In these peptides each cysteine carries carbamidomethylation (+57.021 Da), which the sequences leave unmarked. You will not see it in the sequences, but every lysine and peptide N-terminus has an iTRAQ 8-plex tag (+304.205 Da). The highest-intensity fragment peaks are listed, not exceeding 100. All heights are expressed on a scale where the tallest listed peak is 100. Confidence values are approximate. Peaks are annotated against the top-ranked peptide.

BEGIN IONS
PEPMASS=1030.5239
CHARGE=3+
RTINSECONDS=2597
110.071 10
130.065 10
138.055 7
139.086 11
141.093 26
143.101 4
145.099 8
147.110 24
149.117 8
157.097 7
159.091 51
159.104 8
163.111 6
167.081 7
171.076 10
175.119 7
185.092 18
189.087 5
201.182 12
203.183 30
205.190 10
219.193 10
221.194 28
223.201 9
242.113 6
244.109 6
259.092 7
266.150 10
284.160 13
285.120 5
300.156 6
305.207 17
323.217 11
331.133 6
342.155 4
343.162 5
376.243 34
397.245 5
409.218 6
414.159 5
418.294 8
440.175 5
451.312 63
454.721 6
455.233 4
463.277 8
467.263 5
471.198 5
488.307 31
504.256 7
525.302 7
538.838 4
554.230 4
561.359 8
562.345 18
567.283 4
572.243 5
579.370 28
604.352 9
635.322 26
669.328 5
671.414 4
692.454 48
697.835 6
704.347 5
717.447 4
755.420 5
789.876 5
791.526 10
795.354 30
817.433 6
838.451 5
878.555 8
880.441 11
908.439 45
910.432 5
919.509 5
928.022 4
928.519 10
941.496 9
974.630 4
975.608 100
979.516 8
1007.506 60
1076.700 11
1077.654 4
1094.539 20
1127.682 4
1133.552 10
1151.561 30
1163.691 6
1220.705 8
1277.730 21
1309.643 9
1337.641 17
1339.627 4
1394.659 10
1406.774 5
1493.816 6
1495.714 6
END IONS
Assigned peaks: y6 975.608, y1 451.312, b7 1007.506, imm(W) 159.091, y3 692.454, b6 908.439, b1 376.243, y6^2 488.307, b9 1151.561, b5 795.354, y2 579.370, b4 635.322, y10 1277.730, b8 1094.539, internal PS 185.092, y2-17 562.345, b10 1337.641, internal PSV 284.160, a6 880.441, internal TS-18 171.076, y4 791.526, internal PSV-18 266.150, b9-18 1133.552, b11 1394.659, a10 1309.643, y5 878.555, y9 1220.705, b2 463.277, y2-18 561.359, a7 979.516, internal PS-28 157.097, internal PSVLQ 525.302, internal PS-18 167.081, y8 1163.691, internal GW 244.109, b12 1495.714, y12 1493.816, y11 1406.774, internal PSVL 397.245, internal TS 189.087, internal GSTP 343.162, y7^2 538.838
Sequences that fit:
1. ASGDCIVSGWGTTSEGGSTPSVLQK (0.99)
PTMs: only the fixed ones | Chemical formula: C117[13C]14H213N35[15N]2O46S | Calculated monoisotopic mass: 3088.5597 Da | Error: -3.2 ppm | Share of listed intensity explained: 64% | Backbone bonds with an ion: 23 of 24 | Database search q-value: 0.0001 | Neutral mass: 3088.550 Da | Cleavage: one end was not made by the enzyme

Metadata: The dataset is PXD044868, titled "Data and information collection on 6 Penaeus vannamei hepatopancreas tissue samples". The sample is from Penaeus vannamei. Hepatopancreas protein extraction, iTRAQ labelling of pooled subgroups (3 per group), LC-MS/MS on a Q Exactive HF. The sample: material: hepatopancreas; treatment: white spot syndrome virus infection; time: 12 h post infection. Proteolysis was carried out with trypsin. Data acquired on Q Exactive HF.